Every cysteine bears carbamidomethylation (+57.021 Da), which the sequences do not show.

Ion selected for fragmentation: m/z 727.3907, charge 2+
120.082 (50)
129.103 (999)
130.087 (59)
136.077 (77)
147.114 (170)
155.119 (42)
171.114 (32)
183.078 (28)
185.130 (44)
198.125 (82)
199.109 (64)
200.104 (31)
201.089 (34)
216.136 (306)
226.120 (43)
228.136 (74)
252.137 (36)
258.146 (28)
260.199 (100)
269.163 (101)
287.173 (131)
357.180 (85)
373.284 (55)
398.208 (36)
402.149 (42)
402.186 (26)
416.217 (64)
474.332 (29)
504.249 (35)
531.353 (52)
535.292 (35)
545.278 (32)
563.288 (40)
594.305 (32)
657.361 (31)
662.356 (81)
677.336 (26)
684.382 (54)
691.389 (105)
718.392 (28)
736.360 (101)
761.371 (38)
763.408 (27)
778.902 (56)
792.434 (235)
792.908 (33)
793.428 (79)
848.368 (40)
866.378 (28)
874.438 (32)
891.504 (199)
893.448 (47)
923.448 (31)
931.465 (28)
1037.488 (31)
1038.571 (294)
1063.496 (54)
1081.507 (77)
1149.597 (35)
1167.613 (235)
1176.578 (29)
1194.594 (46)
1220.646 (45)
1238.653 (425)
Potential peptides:
* SKAEFVTCGTILK, 99%
Mods: only the fixed ones; Elemental formula: C64H108N16O20S; Calculated monoisotopic mass: 1452.7647 Da; Mass error: +1.5 ppm; Protein: Stromal cell-derived factor 2 (LOC113492843, A0A7E5VDG0); Protein's organism: Trichoplusia ni; Order not shown by the fragments: S1-K2
Peaks accounted for: 147.114 y1; 260.199 y2; 373.284 y3; 474.332 y4; 531.353 y5; 691.389 y6; 792.434 y7; 891.504 y8; 1038.571 y9; 1167.613 y10; 1238.653 y11; 216.136 b2; 287.173 b3; 416.217 b4; 563.288 b5; 662.356 b6; 763.408 b7; 1081.507 b10; 1194.594 b11; 129.103 y1-H2O; 130.087 y1-NH3; 1149.597 y10-H2O; 1220.646 y11-H2O; 198.125 b2-H2O; 199.109 b2-NH3; 269.163 b3-H2O; 398.208 b4-H2O; 545.278 b5-H2O; 1063.496 b10-H2O; 1176.578 b11-H2O; 535.292 a5; 718.392 parent-H2O++; 183.078 internal AE-H2O; 201.089 internal AE; 120.082 imm. F

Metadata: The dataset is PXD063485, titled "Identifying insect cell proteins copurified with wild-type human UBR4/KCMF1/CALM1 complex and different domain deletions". Source species: Trichoplusia ni. Recorded for this sample: strain: High Five cells; material: purified recombinant human UBR4/KCMF1/CALM1 complex with copurified insect proteins; extract: HisTrap affinity and size-exclusion purification. The protease used was trypsin. Instrument: Orbitrap Exploris 480 (fragmentation by HCD).